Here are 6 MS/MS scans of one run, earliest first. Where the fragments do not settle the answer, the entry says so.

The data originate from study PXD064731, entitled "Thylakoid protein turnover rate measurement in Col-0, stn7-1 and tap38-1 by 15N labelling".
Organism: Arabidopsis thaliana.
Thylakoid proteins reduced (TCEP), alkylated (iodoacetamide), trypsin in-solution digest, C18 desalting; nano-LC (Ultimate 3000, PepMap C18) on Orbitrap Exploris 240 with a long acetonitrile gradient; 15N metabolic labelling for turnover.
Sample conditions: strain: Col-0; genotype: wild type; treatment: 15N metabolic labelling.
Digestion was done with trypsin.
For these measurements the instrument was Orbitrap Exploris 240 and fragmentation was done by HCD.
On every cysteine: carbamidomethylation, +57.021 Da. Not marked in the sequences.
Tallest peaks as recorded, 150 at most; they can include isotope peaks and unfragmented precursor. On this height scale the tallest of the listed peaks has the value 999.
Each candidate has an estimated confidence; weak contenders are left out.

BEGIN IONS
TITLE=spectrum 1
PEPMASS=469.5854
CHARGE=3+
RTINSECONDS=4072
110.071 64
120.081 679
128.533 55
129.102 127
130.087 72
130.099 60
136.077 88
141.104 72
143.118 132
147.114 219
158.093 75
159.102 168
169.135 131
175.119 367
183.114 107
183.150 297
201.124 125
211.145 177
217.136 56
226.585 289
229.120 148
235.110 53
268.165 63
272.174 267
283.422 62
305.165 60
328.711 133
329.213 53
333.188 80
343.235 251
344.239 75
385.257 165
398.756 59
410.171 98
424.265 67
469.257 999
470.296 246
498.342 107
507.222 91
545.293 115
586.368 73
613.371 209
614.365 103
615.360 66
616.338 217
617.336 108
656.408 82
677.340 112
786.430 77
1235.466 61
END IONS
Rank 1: FFDPLGLASDPVK as its M+1 isotope
Confidence: confident
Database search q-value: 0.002; Observed mass: 1405.734 Da (M+1 peak)
Fragment ions:
120.081  imm F
129.102  y1-H2O
130.087  y1-NH3
147.114  y1
268.165  int PLG
343.235  y3
344.239  y3 13C
410.171  b3
507.222  b4
545.293  y5
616.338  y6
617.336  y6 13C
677.340  b6
786.430  y8

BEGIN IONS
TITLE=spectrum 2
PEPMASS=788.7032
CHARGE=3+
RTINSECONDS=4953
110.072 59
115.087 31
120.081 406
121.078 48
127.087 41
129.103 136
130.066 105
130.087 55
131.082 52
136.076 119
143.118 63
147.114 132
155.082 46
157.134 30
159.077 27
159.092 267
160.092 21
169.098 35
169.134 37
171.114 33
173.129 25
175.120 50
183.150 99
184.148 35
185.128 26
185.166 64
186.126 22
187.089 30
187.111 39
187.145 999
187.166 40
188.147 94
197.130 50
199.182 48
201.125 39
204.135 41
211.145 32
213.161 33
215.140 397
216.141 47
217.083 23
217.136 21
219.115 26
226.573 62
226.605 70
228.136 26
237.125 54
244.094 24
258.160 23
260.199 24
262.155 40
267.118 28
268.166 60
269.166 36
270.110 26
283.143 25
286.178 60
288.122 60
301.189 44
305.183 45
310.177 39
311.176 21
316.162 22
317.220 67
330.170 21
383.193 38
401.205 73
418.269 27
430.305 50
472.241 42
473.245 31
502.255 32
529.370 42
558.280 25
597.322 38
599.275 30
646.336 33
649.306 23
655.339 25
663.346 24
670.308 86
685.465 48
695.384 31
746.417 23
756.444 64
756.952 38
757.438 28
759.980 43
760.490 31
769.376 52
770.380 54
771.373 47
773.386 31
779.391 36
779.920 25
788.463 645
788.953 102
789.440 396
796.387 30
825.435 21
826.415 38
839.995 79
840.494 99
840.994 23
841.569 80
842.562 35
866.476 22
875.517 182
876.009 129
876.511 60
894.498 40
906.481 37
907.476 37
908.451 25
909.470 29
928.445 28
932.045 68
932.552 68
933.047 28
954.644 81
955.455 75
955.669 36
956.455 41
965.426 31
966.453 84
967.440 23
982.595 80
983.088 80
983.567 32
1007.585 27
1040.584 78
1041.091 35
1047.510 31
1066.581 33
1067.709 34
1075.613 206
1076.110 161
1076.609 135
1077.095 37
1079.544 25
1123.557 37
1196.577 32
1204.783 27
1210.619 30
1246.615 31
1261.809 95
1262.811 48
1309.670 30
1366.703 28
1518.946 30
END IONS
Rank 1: VLQMEDFMEDGIWVASSDYK as its M+1 isotope
Confidence: likely
Observed mass: 2363.088 Da (M+1 peak)
Fragment ions:
120.081  imm F
129.103  y1-H2O
130.087  y1-NH3
136.076  imm Y
147.114  y1
159.092  imm W
185.166  a2
213.161  b2
310.177  y2
599.275  y5
670.308  y6
769.376  y7
770.380  y7 13C
955.455  y8
956.455  y8 13C

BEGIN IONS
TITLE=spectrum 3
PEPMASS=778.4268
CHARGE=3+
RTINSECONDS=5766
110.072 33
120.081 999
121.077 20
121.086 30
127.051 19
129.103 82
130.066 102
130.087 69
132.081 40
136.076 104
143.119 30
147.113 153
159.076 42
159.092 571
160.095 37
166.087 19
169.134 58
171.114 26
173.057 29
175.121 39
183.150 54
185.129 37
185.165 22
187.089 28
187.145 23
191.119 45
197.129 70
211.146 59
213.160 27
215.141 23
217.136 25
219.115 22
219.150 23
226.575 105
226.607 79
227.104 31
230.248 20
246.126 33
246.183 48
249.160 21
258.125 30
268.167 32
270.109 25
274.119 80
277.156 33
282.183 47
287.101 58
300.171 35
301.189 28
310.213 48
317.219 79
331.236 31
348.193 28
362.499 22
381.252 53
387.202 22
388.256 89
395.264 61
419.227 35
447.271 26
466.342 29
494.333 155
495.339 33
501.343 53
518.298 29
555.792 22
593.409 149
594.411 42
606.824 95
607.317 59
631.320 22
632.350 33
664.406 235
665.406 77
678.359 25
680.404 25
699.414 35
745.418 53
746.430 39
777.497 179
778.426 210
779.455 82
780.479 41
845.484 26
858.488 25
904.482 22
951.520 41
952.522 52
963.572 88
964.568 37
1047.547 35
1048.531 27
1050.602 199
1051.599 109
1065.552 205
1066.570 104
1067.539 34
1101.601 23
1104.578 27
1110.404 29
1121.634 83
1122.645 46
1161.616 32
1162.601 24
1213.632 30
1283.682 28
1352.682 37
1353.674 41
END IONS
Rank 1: VPIALVGEN(+0.98)GNFASWLYIAAVK
Confidence: probable
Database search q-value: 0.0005; Observed mass: 2332.259 Da
Fragment ions:
120.081  imm F
121.086  imm F 13C
129.103  y1-H2O
130.087  y1-NH3
136.076  imm Y
143.119  int AV-CO
147.113  y1
159.076  int AS
159.092  imm W
160.095  imm W 13C
169.134  a2
171.114  int AV
173.057  int N(+0.98)G
183.150  int PI-CO
185.129  int IA
185.165  int LV-CO
191.119  int FA-CO
197.129  b2
211.146  int PI
213.160  int LV
219.115  int FA
246.126  int SW-CO
246.183  y2
249.160  int LY-CO
274.119  int SW
277.156  int LY
282.183  int PIA
287.101  int N(+0.98)GN
300.171  int WL
310.213  b3
317.219  y3
348.193  int YIA
381.252  b4
387.202  int SWL
388.256  y4
395.264  int PIAL
419.227  int YIAA
466.342  a5
494.333  b5
495.339  b5 13C
501.343  y5
593.409  b6
594.411  b6 13C
664.406  y6
665.406  y6 13C
778.426  prec(3+)
951.520  b10
963.572  y8
964.568  y8 13C
1047.547  b11-H2O
1048.531  b11-NH3
1050.602  y9
1051.599  y9 13C
1065.552  b11
1121.634  y10
1122.645  y10 13C
1283.682  b13
1352.682  b14-H2O
1353.674  b14-NH3

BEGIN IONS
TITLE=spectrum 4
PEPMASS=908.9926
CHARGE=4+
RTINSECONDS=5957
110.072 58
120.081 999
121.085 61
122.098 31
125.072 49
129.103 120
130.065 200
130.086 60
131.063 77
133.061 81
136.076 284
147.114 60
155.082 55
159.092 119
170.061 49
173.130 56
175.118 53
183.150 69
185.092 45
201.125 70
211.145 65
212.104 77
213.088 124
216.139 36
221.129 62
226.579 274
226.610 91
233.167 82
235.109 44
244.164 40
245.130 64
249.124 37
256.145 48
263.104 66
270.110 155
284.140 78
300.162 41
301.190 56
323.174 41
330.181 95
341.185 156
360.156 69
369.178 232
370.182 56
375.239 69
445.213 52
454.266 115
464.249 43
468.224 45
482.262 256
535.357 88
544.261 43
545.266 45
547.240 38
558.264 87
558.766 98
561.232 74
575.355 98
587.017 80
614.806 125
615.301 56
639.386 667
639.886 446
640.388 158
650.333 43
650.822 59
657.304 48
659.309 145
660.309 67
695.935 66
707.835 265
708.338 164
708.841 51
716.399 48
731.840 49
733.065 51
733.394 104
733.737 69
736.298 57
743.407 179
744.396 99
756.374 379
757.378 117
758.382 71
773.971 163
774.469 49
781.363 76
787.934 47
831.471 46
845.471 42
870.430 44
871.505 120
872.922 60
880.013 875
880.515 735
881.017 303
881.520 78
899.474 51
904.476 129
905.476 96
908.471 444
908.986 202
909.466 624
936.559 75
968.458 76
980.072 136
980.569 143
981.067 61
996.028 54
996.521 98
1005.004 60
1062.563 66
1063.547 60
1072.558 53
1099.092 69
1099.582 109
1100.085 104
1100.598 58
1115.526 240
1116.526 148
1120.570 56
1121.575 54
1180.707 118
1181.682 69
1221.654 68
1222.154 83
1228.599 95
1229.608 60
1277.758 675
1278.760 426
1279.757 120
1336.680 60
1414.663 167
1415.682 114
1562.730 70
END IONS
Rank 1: FSDGHIVPDFIADFISIPN(+0.98)GVLPPVLKPGVDISR
Confidence: confident
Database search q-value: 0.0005; Observed mass: 3631.941 Da
Fragment ions:
110.072  imm H
120.081  imm F
121.085  imm F 13C
155.082  int PG
173.130  int IS-CO
175.118  y1
183.150  int IP-CO
185.092  int PD-CO
201.125  int IS
211.145  int IP
213.088  int PD
235.109  b2
245.130  y2-NH3
263.104  int DF
270.110  int PN(+0.98)G
360.156  int PDF
369.178  int PN(+0.98)GV
370.182  int PN(+0.98)GV 13C
375.239  y3
482.262  int PN(+0.98)GVL
558.264  b10(2+)
558.766  b10(2+) 13C
587.017  y17(3+)
614.806  b11(2+)
639.386  y12(2+)
639.886  y12(2+) 13C
640.388  y12(2+) 13C2
650.333  b12(2+)
657.304  b6
659.309  int PDFIAD
660.309  int PDFIAD 13C
695.935  y13(2+)
707.835  b13(2+)
708.338  b13(2+) 13C
708.841  b13(2+) 13C2
743.407  y7
756.374  b7
757.378  b7 13C
758.382  b7 13C2
773.971  y15(2+)
774.469  y15(2+) 13C
781.363  b14(2+)
831.471  y16(2+)
871.505  y8
880.013  y17(2+)
880.515  y17(2+) 13C
881.017  y17(2+) 13C2
881.520  y17(2+) 13C3
904.476  prec-H2O(4+)
936.559  y18(2+)
968.458  b9
980.072  y19(2+)
980.569  y19(2+) 13C
981.067  y19(2+) 13C2
996.521  b28(3+)
1115.526  b10
1116.526  b10 13C
1180.707  y11
1228.599  b11
1229.608  b11 13C
1277.758  y12
1278.760  y12 13C
1279.757  y12 13C2
1414.663  b13

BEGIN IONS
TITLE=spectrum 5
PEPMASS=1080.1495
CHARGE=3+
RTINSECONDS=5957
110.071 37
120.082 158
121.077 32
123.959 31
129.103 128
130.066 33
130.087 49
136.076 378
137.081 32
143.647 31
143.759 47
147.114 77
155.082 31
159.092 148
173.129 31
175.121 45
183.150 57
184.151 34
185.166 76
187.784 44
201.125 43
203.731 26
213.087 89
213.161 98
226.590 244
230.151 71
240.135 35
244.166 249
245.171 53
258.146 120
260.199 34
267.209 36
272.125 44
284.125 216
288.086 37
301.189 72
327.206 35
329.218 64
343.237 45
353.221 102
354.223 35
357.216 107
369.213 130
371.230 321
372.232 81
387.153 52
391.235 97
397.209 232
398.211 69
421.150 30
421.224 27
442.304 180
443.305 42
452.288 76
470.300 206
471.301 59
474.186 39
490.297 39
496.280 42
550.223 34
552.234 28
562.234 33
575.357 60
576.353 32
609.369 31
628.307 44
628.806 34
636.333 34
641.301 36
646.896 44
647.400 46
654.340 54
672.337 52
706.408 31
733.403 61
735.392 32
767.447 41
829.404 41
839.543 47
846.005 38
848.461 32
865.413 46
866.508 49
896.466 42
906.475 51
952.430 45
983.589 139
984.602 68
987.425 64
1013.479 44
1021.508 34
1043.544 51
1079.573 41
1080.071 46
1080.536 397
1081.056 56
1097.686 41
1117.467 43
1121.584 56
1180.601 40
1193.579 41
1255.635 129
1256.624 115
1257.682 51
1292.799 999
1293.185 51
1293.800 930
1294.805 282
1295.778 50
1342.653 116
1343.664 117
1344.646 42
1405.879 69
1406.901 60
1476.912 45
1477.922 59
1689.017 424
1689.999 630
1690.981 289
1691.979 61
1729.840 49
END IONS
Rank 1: MTYYEDLAEMYVGDDVSPDFYGWVFPK as its M+1 isotope
Confidence: probable
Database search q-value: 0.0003; Observed mass: 3237.427 Da (M+1 peak)
Fragment ions:
120.082  imm F
129.103  y1-H2O
130.087  y1-NH3
136.076  imm Y
137.081  imm Y 13C
147.114  y1
159.092  imm W
244.166  y2
245.171  y2 13C
391.235  y3
490.297  y4
628.307  y10(2+)
628.806  y10(2+) 13C
733.403  y6
896.466  y7
987.425  b8
1043.544  y8
1255.635  y10
1342.653  y11
1343.664  y11 13C

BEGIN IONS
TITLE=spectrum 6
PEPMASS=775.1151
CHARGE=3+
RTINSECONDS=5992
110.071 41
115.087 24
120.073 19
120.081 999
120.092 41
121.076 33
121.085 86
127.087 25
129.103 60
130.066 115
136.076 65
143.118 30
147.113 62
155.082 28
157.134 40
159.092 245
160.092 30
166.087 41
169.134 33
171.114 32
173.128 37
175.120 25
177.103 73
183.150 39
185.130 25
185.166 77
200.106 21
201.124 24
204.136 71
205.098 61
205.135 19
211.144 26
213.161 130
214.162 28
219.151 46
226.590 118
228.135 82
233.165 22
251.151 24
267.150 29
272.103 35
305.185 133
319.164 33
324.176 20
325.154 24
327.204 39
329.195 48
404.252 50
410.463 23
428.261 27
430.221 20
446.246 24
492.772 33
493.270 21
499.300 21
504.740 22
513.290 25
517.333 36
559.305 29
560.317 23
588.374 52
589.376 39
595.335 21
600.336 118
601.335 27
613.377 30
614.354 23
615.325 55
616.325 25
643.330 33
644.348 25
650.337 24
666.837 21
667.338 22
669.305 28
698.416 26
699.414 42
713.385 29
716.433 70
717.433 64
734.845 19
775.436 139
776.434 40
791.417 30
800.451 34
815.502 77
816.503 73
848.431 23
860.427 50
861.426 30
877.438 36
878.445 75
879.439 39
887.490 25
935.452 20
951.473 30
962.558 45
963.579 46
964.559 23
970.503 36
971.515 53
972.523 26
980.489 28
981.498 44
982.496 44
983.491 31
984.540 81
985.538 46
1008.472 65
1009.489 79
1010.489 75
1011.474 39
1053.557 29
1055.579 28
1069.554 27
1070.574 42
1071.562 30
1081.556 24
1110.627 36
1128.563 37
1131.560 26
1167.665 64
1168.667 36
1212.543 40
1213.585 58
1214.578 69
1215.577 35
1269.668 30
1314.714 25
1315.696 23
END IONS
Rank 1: LLRTLGSSALEARHTSAQVIAK as its M+1 isotope
Confidence: unlikely
Could also be: VLIPLGFEAISIVDNELAVGPR as its M+1 isotope, unlikely
Another sequence also explains some of the peaks.
Observed mass: 2322.323 Da (M+1 peak)
Fragment ions, taking the likeliest candidate:
110.071  imm H
129.103  y1-H2O
147.113  y1
201.124  y2-NH3
698.416  y7-H2O
699.414  y7-NH3
716.433  y7
717.433  y7 13C
800.451  y8-NH3
1110.627  y10